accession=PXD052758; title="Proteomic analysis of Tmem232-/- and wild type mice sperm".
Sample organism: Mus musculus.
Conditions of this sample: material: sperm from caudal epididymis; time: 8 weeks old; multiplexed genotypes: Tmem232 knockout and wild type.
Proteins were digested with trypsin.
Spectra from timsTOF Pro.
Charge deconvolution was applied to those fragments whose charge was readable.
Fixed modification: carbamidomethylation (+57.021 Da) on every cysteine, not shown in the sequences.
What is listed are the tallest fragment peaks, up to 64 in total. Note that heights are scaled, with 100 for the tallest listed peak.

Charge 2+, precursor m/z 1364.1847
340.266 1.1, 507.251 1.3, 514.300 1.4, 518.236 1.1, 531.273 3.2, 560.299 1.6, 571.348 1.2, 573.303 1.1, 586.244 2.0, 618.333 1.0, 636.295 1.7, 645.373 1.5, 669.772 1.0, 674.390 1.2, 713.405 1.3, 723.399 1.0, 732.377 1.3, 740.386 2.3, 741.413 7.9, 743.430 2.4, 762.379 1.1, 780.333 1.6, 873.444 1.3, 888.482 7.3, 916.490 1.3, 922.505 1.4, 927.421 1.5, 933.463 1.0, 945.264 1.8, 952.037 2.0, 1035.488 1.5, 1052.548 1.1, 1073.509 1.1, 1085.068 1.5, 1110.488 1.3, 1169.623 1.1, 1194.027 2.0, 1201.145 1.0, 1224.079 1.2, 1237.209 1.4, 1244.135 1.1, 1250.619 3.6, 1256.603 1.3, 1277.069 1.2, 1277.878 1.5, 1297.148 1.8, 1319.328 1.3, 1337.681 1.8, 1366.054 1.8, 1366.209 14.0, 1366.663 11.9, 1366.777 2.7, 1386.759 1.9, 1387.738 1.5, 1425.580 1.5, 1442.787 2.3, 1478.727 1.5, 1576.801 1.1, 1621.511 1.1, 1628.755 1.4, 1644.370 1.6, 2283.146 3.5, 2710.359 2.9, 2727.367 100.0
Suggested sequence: LEGFLLGYGSNVSPNQYFPLPTEGK - high, 90%
PTMs: none
Chemical formula: C127H187N29O38
Theoretical neutral mass: 2726.3592 Da
Mass error: -1.6 ppm
Matched intensity: 54%
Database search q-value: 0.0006
Source protein: ABI family member 3 binding protein (Abi3bp, A0A338P6S8)
Labelled peaks: y5 (531.273), b5 (560.299), y7-18 (723.399), y7 (741.413), y8 (888.482), b12 (1250.619), b13 (1337.681), y14 (1576.801), precursor (2727.367)